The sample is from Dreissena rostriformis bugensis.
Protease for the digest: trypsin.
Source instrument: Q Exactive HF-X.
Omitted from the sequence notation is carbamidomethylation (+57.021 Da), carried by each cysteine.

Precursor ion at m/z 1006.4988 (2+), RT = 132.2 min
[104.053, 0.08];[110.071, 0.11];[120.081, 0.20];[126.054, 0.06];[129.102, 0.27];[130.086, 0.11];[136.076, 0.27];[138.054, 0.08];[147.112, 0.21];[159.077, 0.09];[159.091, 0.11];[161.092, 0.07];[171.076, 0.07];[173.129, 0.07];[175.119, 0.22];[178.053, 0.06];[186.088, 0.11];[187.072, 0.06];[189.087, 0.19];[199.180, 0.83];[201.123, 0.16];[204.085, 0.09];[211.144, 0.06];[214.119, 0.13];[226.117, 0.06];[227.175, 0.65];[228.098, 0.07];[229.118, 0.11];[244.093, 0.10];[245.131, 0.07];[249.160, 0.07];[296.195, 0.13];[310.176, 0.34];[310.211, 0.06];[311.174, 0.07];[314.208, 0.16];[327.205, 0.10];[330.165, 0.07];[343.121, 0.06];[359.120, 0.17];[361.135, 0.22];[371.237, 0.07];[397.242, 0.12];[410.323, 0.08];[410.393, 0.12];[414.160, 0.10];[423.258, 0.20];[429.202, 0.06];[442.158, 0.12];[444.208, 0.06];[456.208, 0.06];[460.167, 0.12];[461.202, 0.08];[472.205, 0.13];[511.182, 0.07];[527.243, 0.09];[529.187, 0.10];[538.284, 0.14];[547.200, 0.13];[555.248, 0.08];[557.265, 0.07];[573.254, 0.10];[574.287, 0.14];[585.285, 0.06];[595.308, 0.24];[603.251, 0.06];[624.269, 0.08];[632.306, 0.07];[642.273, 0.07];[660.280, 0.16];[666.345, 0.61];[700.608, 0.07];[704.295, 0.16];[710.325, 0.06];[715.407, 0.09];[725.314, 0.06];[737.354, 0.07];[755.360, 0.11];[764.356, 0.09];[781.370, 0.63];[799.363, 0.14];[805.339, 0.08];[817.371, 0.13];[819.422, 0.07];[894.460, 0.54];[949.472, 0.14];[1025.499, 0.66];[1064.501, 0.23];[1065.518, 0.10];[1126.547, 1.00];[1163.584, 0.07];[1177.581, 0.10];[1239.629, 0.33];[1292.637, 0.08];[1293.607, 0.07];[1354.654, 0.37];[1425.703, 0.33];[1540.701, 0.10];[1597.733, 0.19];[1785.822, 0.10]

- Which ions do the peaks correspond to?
  147.112 y1; 310.176 y2; 423.258 y3; 538.284 y4; 595.308 y5; 666.345 y6; 781.370 y7; 894.460 y8; 1025.499 y9; 1126.547 y10; 1239.629 y11; 1354.654 y12; 1425.703 y13; 1540.701 y14; 1597.733 y15; 799.363 y15 2+; 1785.822 y17; 227.175 b2; 314.208 b3; 129.102 y1-H2O; 130.086 y1-NH3; 764.356 y7-NH3; 296.195 b3-H2O; 397.242 b4-H2O; 755.360 b8-H2O; 199.180 a2; 159.077 int TG; 161.092 int ST-CO; 171.076 int ST-H2O; 173.129 int LS-CO; 187.072 int DA; 189.087 int ST; 201.123 int LS; 229.118 int DL; 244.093 int GDA; 245.131 int ML; 330.165 int DLT; 359.120 int GDAD; 361.135 int STGD; 104.053 immonium M; 136.076 immonium Y

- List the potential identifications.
  LLSTGDADLTMLDAGDIYK, probability 0.99

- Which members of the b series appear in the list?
  b2 and b3.